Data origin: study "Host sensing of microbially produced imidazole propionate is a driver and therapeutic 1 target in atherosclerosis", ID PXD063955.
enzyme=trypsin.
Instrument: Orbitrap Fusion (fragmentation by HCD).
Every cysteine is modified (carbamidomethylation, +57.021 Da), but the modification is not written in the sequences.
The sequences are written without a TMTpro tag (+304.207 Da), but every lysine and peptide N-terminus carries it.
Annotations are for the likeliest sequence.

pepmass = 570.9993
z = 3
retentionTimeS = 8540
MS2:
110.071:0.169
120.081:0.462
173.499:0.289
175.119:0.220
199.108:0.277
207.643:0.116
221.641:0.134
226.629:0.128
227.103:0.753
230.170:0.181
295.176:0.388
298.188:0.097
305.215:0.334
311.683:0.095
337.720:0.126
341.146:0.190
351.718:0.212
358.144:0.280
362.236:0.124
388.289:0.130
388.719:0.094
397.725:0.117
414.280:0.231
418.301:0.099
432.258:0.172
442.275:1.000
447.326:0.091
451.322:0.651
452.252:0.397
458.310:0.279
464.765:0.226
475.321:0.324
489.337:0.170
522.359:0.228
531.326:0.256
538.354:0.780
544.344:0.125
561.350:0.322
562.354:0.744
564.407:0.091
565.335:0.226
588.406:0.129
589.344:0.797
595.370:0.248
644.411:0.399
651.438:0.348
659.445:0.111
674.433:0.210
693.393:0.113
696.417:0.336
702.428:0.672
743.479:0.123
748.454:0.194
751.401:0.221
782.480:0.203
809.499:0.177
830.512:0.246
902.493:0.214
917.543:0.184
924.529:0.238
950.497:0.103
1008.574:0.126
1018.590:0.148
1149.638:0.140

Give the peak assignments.
110.071 [immonium H], 175.119 [y(1)], 298.188 [y(5)++], 305.215 [whole tag], 341.146 [PQD internal], 362.236 [b(1)], 447.326 [a(2)], 458.310 [y(4)], 475.321 [b(2)], 544.344 [b(3)-H2O], 562.354 [b(3)], 595.370 [y(5)], 696.417 [y(6)], 809.499 [y(7)], 902.493 [b(6)], 924.529 [y(8)], 1149.638 [y(10)]

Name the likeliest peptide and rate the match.
  GLSPQDITHAVLR (secure, 99%)
Likely interfering peptide: HFLPEMLSK (3+), giving 451.322 [y(1)], 538.354 [y(2)], 589.344 [b(2)], 651.438 [y(3)], 702.428 [b(3)], 782.480 [y(4)], 1008.574 [y(6)]